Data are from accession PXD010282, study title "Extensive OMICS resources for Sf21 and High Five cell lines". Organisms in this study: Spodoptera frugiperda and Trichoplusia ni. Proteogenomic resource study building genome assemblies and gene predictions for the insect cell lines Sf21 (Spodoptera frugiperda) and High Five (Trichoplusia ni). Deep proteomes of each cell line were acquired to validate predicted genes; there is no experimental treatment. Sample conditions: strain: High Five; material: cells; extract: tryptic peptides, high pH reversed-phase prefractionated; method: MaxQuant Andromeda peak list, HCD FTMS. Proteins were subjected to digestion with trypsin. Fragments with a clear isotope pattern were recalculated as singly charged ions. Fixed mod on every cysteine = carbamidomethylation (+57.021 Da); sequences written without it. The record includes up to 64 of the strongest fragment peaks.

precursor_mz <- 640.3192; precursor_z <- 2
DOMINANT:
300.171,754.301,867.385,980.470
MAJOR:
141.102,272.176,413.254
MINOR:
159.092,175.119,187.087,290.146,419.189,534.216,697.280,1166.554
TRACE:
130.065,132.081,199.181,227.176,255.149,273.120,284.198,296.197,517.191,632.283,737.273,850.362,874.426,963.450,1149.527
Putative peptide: LWLIGYDEDR (0.99)
Modified residues: none
Elemental formula: C59H86N14O18
Theoretical neutral mass: 1278.6245 Da
Precursor mass error: -0.5 ppm
Matched intensity: 91%
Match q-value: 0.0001
Precursor neutral mass: 1278.624 Da
Identified fragments:
- imm W, 159.09
- y1, 175.12
- internal-LI-CO, 199.18
- internal-LI, 227.18
- a2, 272.18
- y2-NH3, 273.12
- internal-LIG, 284.20
- y2, 290.15
- b2, 300.17
- b3, 413.25
- y3, 419.19
- y4-NH3, 517.19
- y4, 534.22
- y5, 697.28
- y6-NH3, 737.27
- y6, 754.30
- y7-NH3, 850.36
- y7, 867.39
- y8-NH3, 963.45
- y8, 980.47
- y9-NH3, 1149.53
- y9, 1166.55